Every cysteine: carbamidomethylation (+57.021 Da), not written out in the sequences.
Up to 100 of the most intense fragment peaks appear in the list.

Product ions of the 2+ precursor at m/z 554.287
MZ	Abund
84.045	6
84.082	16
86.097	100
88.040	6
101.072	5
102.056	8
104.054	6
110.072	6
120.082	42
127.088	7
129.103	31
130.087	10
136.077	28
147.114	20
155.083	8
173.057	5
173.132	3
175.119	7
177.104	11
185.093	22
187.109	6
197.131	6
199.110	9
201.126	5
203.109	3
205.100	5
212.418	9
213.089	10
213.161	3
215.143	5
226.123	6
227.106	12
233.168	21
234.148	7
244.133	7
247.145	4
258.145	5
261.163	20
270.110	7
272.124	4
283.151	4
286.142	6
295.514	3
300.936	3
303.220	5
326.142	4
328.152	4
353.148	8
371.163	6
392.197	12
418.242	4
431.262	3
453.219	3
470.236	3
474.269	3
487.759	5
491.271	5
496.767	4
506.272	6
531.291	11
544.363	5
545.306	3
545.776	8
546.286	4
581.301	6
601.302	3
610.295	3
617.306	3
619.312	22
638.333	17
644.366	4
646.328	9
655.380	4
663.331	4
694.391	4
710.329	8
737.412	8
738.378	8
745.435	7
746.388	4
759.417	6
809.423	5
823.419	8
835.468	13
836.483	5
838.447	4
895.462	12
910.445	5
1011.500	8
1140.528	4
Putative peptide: DPGTVFVMNK (confidence 99%)
Calculated monoisotopic mass: 1106.5430 Da
Source protein: Large ribosomal subunit protein mL39 (MRPL39, Q9NYK5)
Organism: Homo sapiens
Stretches of unproven order: M8-N9
Assigned peaks: imm(K-NH3) 84.082; a1 88.040; imm(M) 104.054; imm(F) 120.082; y1-H2O 129.103; y1-NH3 130.087; y1 147.114; a2 185.093; b2 213.089; y2-NH3 244.133; internal GTV 258.145; b3 270.110; b4-H2O 353.148; b4 371.163; y3 392.197; y9-H2O 2+ 487.759; y4 491.271; y9 2+ 496.767; prec-NH3 2+ 545.776; y5 638.333; y6 737.412; y7 838.447; y8 895.462

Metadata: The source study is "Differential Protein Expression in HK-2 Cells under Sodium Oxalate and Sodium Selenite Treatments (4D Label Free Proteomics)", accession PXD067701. The biological source of the sample is Homo sapiens. Experimental condition: strain: HK-2; material: cells. Protease: trypsin. Data were collected with HCD fragmentation on Q Exactive.